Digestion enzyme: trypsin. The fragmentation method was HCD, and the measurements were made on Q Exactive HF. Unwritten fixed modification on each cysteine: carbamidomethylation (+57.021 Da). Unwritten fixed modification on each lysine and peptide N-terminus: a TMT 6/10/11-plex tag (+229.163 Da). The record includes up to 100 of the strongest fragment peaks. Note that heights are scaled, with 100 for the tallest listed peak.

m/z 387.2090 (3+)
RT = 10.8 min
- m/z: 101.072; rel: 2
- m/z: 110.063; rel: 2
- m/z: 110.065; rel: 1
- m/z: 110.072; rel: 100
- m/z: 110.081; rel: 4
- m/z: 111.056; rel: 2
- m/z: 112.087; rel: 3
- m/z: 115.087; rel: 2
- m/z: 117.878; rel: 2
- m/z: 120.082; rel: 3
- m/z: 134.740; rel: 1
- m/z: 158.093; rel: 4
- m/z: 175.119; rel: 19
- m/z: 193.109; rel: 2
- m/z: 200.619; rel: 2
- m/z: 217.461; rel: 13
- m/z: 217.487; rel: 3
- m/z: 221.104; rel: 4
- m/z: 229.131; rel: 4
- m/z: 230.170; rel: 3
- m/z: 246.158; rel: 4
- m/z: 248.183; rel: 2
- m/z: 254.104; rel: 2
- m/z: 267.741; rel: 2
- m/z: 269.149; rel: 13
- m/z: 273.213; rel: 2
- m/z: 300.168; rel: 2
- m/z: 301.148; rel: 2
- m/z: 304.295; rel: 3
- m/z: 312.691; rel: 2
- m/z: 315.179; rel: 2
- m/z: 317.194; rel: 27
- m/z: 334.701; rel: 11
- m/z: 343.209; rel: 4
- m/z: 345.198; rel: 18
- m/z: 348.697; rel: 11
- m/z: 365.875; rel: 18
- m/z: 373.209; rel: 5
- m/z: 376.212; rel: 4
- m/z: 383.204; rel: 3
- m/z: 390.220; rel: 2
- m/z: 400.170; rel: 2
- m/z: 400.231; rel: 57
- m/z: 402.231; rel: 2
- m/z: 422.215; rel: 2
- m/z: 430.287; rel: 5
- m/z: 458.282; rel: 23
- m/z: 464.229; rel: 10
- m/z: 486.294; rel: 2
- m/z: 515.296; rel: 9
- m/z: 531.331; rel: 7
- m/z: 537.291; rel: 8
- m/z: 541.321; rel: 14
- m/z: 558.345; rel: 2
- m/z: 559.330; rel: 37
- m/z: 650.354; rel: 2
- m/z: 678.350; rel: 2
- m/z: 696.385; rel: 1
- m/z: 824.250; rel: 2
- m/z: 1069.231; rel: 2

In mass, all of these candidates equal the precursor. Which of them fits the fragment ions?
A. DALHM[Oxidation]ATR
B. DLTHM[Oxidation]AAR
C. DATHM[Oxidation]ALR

B, peptide DLTHM[Oxidation]AAR.

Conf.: 0.99
Fragment annotation: 175.119 [y_1 +R] | 246.158 [y_2 +A] | 317.194 [y_3 +A] | 464.229 [y_4 +M[Oxidation]] | 301.148 [y_5++ +H] | 345.198 [b_1 +D] | 458.282 [b_2 +L] | 559.330 [b_3 +T] | 696.385 [b_4 +H] | 348.697 [b_4++] | 422.215 [b_5++ +M[Oxidation]] | 158.093 [y_1-NH3] | 229.131 [y_2-NH3] | 300.168 [y_3-NH3] | 400.231 [y_4-CH4SO] | 537.291 [y_5-CH4SO] | 269.149 [y_5-CH4SO++] | 541.321 [b_3-H2O] | 430.287 [a_2] | 531.331 [a_3] | 365.875 [prec-CH4SO+++] | 110.072 [H immonium] | 112.087 [R-NH3 immonium] | 230.170 [intact tag]